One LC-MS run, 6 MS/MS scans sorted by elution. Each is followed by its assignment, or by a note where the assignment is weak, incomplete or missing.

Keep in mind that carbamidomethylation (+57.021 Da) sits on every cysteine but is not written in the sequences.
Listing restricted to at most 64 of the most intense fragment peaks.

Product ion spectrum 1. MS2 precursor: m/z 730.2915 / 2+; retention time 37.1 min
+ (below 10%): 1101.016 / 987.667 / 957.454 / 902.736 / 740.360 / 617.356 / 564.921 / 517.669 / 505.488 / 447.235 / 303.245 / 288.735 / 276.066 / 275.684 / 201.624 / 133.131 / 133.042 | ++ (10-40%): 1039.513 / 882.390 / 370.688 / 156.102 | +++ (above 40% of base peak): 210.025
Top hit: CDSSQFQCTNGR [very likely]
Theoretical neutral mass: 1458.5616 Da; Explained intensity: 16%; Bonds covered: 3 of 11; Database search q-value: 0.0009; Source protein: Very low-density lipoprotein receptor (Vldlr, P98156)
Fragment ions:
a1+	133.042
b2+	276.066
y4+	447.235
y7+	882.390

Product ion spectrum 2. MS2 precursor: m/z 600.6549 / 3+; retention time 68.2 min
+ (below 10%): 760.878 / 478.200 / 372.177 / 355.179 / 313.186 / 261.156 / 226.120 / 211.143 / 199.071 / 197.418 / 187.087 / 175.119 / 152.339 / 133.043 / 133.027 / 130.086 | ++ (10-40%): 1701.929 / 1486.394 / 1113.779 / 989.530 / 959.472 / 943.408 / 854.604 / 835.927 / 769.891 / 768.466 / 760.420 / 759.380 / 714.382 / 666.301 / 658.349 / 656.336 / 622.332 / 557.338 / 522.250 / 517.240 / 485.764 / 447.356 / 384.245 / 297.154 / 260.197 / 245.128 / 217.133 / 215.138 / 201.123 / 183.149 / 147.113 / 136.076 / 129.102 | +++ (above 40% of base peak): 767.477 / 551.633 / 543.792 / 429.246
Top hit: FPQALTCNTPLKPANK [near certain]
Theoretical neutral mass: 1798.9400 Da; Explained intensity: 53%; Bonds covered: 10 of 15; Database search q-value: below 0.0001; Source protein: Inner nuclear membrane protein Man1 (Lemd3, Q9WU40)
Fragment ions:
y1-H2O+	129.102
y1-NH3+	130.086
Imm-C(cam)	133.043
y1+	147.113
a2+	217.133
b2+	245.128
y2+	261.156
internal PQA	297.154
internal QAL	313.186
b3-H2O+	355.179
y7++	384.245
y4+	429.246
y15+++	551.633
y5+	557.338
y11++	622.332
b6+	658.349
y13++	714.382
y7+	767.477
y14-NH3++	769.891

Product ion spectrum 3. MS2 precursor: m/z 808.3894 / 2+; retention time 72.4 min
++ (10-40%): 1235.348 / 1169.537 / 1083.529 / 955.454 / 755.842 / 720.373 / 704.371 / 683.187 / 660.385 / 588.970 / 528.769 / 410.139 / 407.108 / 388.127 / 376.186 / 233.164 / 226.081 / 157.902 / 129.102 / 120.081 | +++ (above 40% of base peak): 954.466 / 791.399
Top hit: FLDASQYSAAGGSSVR [very likely]
Theoretical neutral mass: 1614.7638 Da; Explained intensity: 49%; Bonds covered: 5 of 15; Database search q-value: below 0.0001; Source protein: Exocyst complex component 4 (Exoc4, O35382)
Fragment ions:
Imm-F	120.081
a2+	233.164
b3+	376.186
y8+	704.371
y9+	791.399
y10+	954.466
y12+	1169.537

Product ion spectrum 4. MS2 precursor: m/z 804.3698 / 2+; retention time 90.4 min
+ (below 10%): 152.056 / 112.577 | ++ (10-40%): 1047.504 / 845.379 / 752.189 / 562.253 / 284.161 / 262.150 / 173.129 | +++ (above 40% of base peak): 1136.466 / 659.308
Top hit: SLTAVCMWPGQDSR [very likely]
Theoretical neutral mass: 1606.7232 Da; Explained intensity: 85%; Bonds covered: 5 of 13; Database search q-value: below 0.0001; Source protein: Equilibrative nucleoside transporter 1 (Slc29a1, Q9JIM1)
Fragment ions:
a2+	173.129
y2+	262.150
b3-H2O+	284.161
y5+	562.253
y6+	659.308
y7+	845.379
y9+	1136.466

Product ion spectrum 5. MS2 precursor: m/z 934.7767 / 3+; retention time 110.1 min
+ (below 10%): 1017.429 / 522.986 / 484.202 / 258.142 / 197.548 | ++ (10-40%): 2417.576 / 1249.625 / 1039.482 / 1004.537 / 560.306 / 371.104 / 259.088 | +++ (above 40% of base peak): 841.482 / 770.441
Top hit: VEGDTCSLNEFSITGSTYAPIGEVQK [toss-up]
Fragment ions:
a3+	258.142
b5-H2O+	484.202
y5+	560.306
y7+	770.441
y8+	841.482
y9+	1004.537
y12+	1249.625

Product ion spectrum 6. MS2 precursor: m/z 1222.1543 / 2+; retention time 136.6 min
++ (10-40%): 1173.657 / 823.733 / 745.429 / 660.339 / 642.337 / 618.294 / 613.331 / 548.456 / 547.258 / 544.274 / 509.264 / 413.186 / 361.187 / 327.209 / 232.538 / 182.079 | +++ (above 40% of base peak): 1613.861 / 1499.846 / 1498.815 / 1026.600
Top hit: IAAFADAAVDPIDFPLAPAYAVPK [very likely]
Theoretical neutral mass: 2442.2835 Da; Explained intensity: 54%; Bonds covered: 6 of 23; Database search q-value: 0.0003; Source protein: Acetyl-CoA acetyltransferase, mitochondrial (Acat1, Q8QZT1)
Fragment ions:
internal AAFA	361.187
b7-H2O+	642.337
b7+	660.339
y7+	745.429
y10+	1026.600
y11+	1173.657
y14+	1498.815
y15+	1613.861

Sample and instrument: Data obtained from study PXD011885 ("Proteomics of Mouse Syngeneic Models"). The sample under study is from Mus musculus. Conditions of this sample: strain: CT26; tumor type: colorectal cancer; extract: membrane-enriched fraction. The digestion used trypsin. MS/MS on Q Exactive, fragmentation by HCD.